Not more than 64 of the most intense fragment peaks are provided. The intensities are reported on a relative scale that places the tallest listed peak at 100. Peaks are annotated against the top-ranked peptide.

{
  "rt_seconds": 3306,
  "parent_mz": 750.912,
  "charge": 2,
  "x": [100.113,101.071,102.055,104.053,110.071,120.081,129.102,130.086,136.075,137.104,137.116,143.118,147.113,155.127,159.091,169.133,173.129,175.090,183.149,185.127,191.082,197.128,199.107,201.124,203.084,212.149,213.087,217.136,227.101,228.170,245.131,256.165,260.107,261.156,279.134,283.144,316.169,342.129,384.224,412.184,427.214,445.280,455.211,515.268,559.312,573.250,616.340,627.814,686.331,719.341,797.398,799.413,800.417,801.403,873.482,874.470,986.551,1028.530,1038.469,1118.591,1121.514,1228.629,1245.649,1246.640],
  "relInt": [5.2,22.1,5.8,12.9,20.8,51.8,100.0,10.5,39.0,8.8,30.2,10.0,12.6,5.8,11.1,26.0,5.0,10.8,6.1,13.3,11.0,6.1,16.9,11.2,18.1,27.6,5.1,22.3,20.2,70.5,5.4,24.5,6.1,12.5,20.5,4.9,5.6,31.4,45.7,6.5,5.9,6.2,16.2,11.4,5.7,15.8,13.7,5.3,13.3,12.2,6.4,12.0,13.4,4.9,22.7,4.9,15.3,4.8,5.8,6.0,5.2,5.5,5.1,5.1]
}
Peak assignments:
| m/z | ion |
|---|---|
| 147.113 | y1 +K |
| 261.156 | y2 +N |
| 559.312 | y5 +GQI |
| 616.340 | y6 +G |
| 873.482 | y9 +GSL |
| 986.551 | y10 +L |
| 1245.649 | y12 +QM |
| 256.165 | b2 +[Carbamidomethyl]-VV |
| 384.224 | b3 +Q |
| 515.268 | b4 +M |
| 130.086 | y1-17 |
| 1228.629 | y12-17 |
| 129.102 | a1 |
| 228.170 | a2 |
| 101.071 | imm Q |
| 104.053 | imm M |
Putative peptide: [Carbamidomethyl]-VVQMLGSLGGQINK
Estimated probability: 0.70
Not ruled out: none of these (0.30)

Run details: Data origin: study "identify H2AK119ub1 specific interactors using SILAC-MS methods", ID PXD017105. This sample is of Homo sapiens origin. Recorded for this sample: strain: HEK293T; material: nuclear extract pull-down; extract: mononucleosome pull-down, in-gel digest; bait: H2AK119ub1 mononucleosome and unmodified H2A mononucleosome mixed. The digestion used trypsin. The instrument was Q Exactive, and the fragmentation method was HCD.